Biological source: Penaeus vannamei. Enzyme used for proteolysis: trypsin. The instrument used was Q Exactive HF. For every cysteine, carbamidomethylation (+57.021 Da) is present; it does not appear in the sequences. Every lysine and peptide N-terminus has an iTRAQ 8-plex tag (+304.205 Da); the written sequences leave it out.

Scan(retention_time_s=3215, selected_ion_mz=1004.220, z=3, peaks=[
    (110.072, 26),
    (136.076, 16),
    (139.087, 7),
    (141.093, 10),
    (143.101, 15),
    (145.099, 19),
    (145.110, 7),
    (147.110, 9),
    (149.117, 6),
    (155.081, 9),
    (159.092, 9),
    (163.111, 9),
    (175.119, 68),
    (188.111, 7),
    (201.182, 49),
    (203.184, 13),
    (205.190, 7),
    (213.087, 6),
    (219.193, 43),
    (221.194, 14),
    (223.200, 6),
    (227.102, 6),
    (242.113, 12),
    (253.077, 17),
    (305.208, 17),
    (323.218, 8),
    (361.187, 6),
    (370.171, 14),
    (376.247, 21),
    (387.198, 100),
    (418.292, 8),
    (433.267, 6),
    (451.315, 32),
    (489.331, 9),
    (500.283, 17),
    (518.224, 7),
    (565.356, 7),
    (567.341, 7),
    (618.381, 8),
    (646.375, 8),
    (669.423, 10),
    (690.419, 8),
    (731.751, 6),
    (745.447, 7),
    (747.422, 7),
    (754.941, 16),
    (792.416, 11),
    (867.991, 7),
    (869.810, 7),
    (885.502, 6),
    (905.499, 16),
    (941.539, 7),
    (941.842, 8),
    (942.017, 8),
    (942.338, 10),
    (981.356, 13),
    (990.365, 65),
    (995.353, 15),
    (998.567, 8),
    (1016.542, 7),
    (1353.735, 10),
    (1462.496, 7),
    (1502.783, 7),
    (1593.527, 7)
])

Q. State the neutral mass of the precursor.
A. The calculation (m/z − 1.00728) × 3 returns 3009.638 Da.

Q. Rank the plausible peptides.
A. ALEESIKEPEFIMTDFAK, 0.99

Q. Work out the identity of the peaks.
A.
mz,ion
451.315,y1
669.423,y3
885.502,y5
1016.542,y6
1502.783,y10
376.247,b1
489.331,b2
618.381,b3
747.422,b4
690.419,b7(2+)
754.941,b8(2+)
867.991,b10(2+)
941.539,b11(2+)
998.567,prec-NH3(3+)

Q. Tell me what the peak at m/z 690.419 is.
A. The identity of the m/z 690.419 peak is b7(2+): the first 7 residues (ALEESIK), charge 2+.

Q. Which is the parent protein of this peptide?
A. E1 ubiquitin-activating enzyme (C7M84_022108, A0A423U7J2), residues 265 to 282.

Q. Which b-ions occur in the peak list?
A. b1, b2, b3, b4, b7, b8, b10 and b11.

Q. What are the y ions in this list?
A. y1, y3, y5, y6 and y10.